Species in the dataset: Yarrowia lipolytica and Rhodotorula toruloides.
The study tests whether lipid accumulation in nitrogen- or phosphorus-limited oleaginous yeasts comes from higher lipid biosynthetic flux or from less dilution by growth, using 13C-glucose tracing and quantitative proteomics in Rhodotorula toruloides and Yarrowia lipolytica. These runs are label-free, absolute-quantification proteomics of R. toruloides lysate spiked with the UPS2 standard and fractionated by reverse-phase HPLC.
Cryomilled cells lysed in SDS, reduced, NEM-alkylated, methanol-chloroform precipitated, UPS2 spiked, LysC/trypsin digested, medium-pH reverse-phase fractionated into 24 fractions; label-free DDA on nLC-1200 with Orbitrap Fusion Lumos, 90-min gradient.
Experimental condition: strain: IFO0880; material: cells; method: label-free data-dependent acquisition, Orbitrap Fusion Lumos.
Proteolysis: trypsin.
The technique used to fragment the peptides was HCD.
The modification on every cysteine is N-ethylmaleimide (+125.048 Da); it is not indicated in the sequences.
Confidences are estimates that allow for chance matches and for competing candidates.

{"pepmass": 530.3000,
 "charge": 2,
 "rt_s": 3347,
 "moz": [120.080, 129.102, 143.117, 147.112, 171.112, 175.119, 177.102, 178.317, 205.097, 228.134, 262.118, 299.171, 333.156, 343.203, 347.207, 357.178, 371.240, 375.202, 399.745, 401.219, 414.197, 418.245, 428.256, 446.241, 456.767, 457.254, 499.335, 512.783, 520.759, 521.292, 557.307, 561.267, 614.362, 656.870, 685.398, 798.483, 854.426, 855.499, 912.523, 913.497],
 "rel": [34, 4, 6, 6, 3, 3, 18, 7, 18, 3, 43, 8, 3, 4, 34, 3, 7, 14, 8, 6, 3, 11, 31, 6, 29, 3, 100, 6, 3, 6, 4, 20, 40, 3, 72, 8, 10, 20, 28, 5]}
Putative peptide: FGGLADPVRK
Confidence: 0.99
Modifications: none
Chemical formula: C48H78N14O13
Precursor mass error: -1.7 ppm
Share of listed intensity explained: 90%
Cleavages seen: 7 of 9
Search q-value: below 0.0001
Precursor neutral mass: 1058.585 Da
Cleavage: one end was not made by the enzyme
Order taken from the database: P7-R9
Assigned peaks: y1 +K = 147.112, y4 +PVR = 499.335, y5 +D = 614.362, y6 +A = 685.398, y6(2+) = 343.203, y7 +L = 798.483, y7(2+) = 399.745, y8 +G = 855.499, y8(2+) = 428.256, y9 +G = 912.523, y9(2+) = 456.767, b2 +FG = 205.097, b3 +G = 262.118, b4 +L = 375.202, b5 +A = 446.241, b6 +D = 561.267, y1-18 = 129.102, y5-17(2+) = 299.171, a2 = 177.102, a4 = 347.207, a5 = 418.245, precursor-18(2+) = 521.292, int(GL-28) = 143.117, int(GL) = 171.112, int(GGL) = 228.134, int(GLAD) = 357.178, imm. F = 120.080